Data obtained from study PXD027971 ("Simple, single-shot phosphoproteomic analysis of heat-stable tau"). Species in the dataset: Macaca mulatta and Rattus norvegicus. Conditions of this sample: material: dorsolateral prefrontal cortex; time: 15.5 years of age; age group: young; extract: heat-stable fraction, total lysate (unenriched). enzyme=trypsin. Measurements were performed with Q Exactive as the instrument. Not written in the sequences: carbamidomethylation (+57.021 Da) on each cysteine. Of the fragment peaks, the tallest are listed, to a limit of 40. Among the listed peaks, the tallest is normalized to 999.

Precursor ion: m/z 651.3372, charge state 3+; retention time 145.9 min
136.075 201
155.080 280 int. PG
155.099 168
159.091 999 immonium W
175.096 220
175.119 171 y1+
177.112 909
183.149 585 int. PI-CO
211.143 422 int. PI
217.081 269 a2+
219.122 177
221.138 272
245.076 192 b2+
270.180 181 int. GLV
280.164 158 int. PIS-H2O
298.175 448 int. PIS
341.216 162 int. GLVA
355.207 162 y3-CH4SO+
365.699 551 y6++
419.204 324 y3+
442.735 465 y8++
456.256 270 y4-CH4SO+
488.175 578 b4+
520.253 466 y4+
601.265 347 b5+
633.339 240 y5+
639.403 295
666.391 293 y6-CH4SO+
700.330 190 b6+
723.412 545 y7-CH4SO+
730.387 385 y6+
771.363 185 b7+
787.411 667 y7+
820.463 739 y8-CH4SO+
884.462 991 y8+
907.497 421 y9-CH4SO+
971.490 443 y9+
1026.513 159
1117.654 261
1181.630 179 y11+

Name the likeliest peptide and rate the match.
DEWGLVAPISPGPLTPM[+15.9949]R, probability 0.99

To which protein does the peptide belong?
Microtubule-associated protein (MAP2, F6Y384, Macaca mulatta), residues 276 to 293 (other genes whose proteins hold it: 1).